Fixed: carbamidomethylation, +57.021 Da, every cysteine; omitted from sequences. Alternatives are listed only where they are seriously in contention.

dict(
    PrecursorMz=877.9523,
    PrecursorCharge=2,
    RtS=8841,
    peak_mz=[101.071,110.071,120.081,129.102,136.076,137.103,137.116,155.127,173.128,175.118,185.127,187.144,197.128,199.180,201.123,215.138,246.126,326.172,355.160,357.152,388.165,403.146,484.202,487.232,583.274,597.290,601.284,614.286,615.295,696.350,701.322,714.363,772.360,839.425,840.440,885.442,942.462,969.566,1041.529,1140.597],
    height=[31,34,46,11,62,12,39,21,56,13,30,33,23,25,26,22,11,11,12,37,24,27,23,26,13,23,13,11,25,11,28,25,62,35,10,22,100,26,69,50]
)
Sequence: ITEGDVVVGIASSGLHSN (99%)
Formula: C74H123N21O28 | Monoisotopic mass: 1753.8846 Da | Share of listed intensity explained: 55% | Observed mass: 1753.890 Da
Assigned peaks: 110.071 imm H | 185.127 internal-IA | 187.144 a2 | 197.128 b2-H2O | 215.138 b2 | 326.172 b3-H2O | 357.152 y3 | 403.146 internal-TEGD | 597.290 b6-H2O | 614.286 y6 | 615.295 b6 | 696.350 b7-H2O | 701.322 y7 | 714.363 b7 | 772.360 y8 | 885.442 y9 | 942.462 y10 | 1041.529 y11 | 1140.597 y12

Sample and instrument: The sample material stems from Homo sapiens. The sample: material: formalin-fixed paraffin-embedded tumor tissue; clinical group: diffuse large B-cell lymphoma; mixed: patient tumor and super-SILAC cell line standard; extract: tryptic peptides, strong anion exchange fractionation. The fragmentation method was HCD.